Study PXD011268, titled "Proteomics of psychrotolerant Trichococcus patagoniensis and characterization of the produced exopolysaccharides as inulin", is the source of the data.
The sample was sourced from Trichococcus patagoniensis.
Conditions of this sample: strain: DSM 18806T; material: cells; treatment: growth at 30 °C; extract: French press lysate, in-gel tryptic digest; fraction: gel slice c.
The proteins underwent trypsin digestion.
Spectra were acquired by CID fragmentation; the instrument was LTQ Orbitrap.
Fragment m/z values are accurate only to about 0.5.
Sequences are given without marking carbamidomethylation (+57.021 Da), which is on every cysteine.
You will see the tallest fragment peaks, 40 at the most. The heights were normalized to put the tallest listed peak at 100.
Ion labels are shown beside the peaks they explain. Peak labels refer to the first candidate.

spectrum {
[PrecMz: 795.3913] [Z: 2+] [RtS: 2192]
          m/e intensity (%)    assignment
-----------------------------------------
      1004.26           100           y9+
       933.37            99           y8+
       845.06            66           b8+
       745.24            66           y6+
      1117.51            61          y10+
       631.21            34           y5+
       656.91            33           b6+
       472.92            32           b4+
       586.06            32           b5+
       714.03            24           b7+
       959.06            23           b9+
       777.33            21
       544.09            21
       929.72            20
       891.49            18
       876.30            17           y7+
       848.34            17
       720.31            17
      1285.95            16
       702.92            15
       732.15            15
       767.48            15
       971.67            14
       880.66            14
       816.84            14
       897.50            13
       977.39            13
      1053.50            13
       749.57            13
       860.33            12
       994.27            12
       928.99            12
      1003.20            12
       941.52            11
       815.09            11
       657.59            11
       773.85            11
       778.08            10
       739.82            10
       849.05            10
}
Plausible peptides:
#1 IDMIIAGMNPTEER (prob. 90%)
Mods: none | Calculated mass: 1588.7589 Da | Matched intensity: 60% | Bonds covered: 6 of 13 | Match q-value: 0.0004 | Organism: Trichococcus patagoniensis | Measured neutral mass: 1588.768 Da | Residues the ladder does not order: I1-I4, P10-R14